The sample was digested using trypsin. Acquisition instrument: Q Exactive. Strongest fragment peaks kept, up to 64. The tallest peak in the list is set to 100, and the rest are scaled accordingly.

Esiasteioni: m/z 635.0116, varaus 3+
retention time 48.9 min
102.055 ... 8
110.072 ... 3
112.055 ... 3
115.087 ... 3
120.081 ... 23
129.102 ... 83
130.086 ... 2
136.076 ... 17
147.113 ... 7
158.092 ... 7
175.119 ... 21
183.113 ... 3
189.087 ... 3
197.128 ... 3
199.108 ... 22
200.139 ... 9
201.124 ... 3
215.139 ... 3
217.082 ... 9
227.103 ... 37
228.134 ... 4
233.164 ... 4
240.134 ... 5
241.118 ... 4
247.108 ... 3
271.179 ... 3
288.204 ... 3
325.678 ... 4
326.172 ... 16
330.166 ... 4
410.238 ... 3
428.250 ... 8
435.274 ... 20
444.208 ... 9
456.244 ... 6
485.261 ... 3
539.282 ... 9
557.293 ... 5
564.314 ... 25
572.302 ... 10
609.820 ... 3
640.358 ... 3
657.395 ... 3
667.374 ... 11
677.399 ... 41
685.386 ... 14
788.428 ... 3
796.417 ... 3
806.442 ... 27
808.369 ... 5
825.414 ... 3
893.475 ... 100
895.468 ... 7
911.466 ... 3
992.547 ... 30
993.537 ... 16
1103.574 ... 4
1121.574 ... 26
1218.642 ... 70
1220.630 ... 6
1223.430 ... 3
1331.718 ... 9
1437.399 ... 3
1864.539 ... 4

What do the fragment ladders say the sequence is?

A neutral mass of 1902.013 Da follows from the precursor at m/z 635.0116 with charge 3+.

y ions: C-terminus first, starting mass water plus a proton (19.018):
y1 175.119: +156.101 = R
y2 288.204: +113.085 = L/I
y3 435.274: +147.070 = F
y4 564.314: +129.040 = E
y5 677.399: +113.085 = L/I
y6 806.442: +129.043 = E
y7 893.475: +87.033 = S
y8 992.547: +99.072 = V
y9 1121.574: +129.027 = E
y10 1218.642: +97.068 = P
y11 1331.718: +113.076 = L/I
From the last y ion to the whole peptide (MH+): 571.30 = a stretch that the mass alone does not identify

From a start of one proton (1.007), the b ions read from the N-terminal end:
b(n) 444.208: +443.201 = a stretch that the mass alone does not identify
b(n) 572.302: +128.094 = K
b(n) 685.386: +113.084 = L/I

Combined: <443.201>KLPEVSELEFLR. These steps give only the mass of each gap. I and L are not distinguished.

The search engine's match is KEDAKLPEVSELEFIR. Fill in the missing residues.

443.201 = KEDA (calculated 443.202)
Total: 1902.010 Da calculated, 1902.013 Da from the precursor.

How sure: confident, 99%
Interpreted peaks:
- 175.119: y1
- 288.204: y2
- 435.274: y3
- 564.314: y4
- 677.399: y5
- 806.442: y6
- 893.475: y7
- 992.547: y8
- 1121.574: y9
- 1218.642: y10
- 609.820: y10²⁺
- 1331.718: y11
- 444.208: b4
- 572.302: b5
- 685.386: b6
- 456.244: b8²⁺
- 158.092: y1-NH3
- 271.179: y2-NH3
- 788.428: y6-H2O
- 1103.574: y9-H2O
- 240.134: b2-H2O
- 241.118: b2-NH3
- 667.374: b6-H2O
- 993.537: b9-NH3
- 657.395: a6
- 189.087: internal SE-CO
- 199.108: internal PE-CO
- 200.139: internal AK
- 217.082: internal SE
- 227.103: internal PE
- 326.172: internal PEV
- 330.166: internal SEL
- 428.250: internal DAKL
- 102.055: immonium E
- 120.081: immonium F